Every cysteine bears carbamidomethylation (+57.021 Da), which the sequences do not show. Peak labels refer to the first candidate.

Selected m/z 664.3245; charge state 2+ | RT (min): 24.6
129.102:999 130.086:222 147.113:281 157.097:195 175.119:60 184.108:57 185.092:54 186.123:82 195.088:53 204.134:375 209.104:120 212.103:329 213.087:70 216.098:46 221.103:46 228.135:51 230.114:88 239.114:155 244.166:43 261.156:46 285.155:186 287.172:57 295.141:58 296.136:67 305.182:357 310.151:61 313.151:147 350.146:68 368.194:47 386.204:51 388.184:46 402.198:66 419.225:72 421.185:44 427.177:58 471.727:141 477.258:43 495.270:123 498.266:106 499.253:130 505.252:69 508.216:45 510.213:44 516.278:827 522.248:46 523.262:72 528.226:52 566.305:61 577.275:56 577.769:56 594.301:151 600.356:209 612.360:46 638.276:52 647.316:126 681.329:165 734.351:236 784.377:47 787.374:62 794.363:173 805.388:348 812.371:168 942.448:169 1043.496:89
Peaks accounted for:
ion	m/z
y1	147.113
y2	204.134
y3	305.182
y4	419.225
y5	516.278
y6	647.316
y7	734.351
y8	805.388
y9	942.448
y9^2+	471.727
y10	1043.496
y10^2+	522.248
b2	157.097
b3	285.155
b4	386.204
b5	523.262
b6	594.301
b7	681.329
b8	812.371
y1-NH3	130.086
y2-H2O	186.123
y3-H2O	287.172
y4-NH3	402.198
y5-H2O	498.266
y5-NH3	499.253
y8-H2O	787.374
y11-NH3^2+	577.769
b4-H2O	368.194
b5-H2O	505.252
b6-NH3	577.275
b8-H2O	794.363
a2	129.102
a5	495.270
a6	566.305
a8	784.377
internal PN-CO	184.108
internal HA	209.104
internal PN	212.103
internal NT	216.098
internal TH-H2O	221.103
internal VQ	228.135
internal QT	230.114
internal TH	239.114
internal PNT-H2O	295.141
internal HAS	296.136
internal THA	310.151
internal PNT	313.151
internal HASM	427.177
Peptide: GVQTHASMPNTGK
Estimated probability: 0.99
PTMs: none
Chemical formula: C54H90N18O19S
Precursor neutral mass: 1326.634 Da
Order not fixed by the main ion series: G1-V2

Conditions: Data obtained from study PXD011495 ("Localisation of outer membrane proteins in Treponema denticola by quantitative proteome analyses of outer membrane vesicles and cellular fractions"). This one is from Treponema denticola ATCC 35405. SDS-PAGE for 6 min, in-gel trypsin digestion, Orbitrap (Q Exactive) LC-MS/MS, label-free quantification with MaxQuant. Experimental condition: strain: ATCC 35405. Cleavage enzyme: trypsin. Precursors were fragmented using HCD; instrument: Q Exactive.